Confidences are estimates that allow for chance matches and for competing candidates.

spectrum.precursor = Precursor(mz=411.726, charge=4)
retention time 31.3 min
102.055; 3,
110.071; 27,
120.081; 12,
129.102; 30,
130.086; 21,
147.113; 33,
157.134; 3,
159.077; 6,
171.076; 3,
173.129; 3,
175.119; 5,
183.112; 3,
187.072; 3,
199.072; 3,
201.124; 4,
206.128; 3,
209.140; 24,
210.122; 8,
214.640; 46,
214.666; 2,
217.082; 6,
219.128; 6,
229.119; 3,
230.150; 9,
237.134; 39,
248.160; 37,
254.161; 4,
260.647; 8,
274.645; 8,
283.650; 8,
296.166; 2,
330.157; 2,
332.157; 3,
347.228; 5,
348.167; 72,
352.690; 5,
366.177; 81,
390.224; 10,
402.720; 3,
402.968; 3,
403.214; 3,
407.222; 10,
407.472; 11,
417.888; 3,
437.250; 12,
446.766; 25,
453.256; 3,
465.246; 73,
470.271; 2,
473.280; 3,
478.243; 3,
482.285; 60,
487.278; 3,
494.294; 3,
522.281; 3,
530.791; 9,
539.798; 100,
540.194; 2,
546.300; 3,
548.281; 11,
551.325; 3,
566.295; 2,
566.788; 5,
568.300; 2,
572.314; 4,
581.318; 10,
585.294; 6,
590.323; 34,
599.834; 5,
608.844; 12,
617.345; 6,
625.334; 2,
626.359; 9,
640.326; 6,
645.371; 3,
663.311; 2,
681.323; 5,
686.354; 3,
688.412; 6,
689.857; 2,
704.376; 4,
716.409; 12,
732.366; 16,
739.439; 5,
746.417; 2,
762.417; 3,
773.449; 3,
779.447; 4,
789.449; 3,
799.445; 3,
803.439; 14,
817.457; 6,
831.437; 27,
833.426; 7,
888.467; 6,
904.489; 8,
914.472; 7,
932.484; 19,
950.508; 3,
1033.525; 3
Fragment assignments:
| m/z | ion |
|---|---|
| 147.113 | y1 +K |
| 248.160 | y2 +T |
| 347.228 | y3 +V |
| 494.294 | y4 +F |
| 779.447 | y6 +RE |
| 390.224 | y6²⁺ |
| 446.766 | y7²⁺ +I |
| 482.285 | y8²⁺ +A |
| 539.798 | y9²⁺ +D |
| 590.323 | y10²⁺ +T |
| 704.376 | y12²⁺ +EV |
| 352.690 | y12⁴⁺ |
| 237.134 | b2 +HV |
| 366.177 | b3 +E |
| 465.246 | b4 +V |
| 566.295 | b5 +T |
| 283.650 | b5²⁺ |
| 681.323 | b6 +D |
| 129.102 | y1-H2O |
| 130.086 | y1-NH3 |
| 230.150 | y2-H2O |
| 762.417 | y6-NH3 |
| 473.280 | y8-H2O²⁺ |
| 530.791 | y9-H2O²⁺ |
| 581.318 | y10-H2O²⁺ |
| 348.167 | b3-H2O |
| 548.281 | b5-H2O |
| 274.645 | b5-H2O²⁺ |
| 663.311 | b6-H2O |
| 332.157 | b6-H2O²⁺ |
| 566.788 | b10-H2O²⁺ |
| 640.326 | b11-H2O²⁺ |
| 689.857 | b12-H2O²⁺ |
| 209.140 | a2 |
| 437.250 | a4 |
| 407.222 | precursor-H2O⁴⁺ |
| 407.472 | precursor-NH3⁴⁺ |
| 159.077 | internal DA-CO |
| 173.129 | internal VT-CO |
| 183.112 | internal VT-H2O |
| 187.072 | internal DA |
| 199.072 | internal TD-H2O |
| 201.124 | internal VT |
| 217.082 | internal TD |
| 229.119 | internal VE |
| 470.271 | internal AIRE |
| 546.300 | internal IREF |
| 102.055 | imm E |
| 110.071 | imm H |
| 120.081 | imm F |
Proposed peptide: HVEVTDAIREFVTK (confidence 99%)
Elemental formula: C73H118N20O23 | Monoisotopic mass: 1642.8679 Da | Explained intensity: 73% | Bonds covered: 11 of 13 | Precursor neutral mass: 1642.875 Da | Order not fixed by the main ion series: H1-V2, R9-E10

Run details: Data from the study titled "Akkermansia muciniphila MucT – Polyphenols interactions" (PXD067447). The sample was taken from Akkermansia muciniphila ATCC BAA-835. Recorded for this sample: strain: MucT (ATCC BAA-835); material: cells; medium: basal medium; treatment: vehicle control; time: 21 h. The enzyme used for digestion was trypsin. Data were collected with HCD fragmentation on Orbitrap Exploris 480.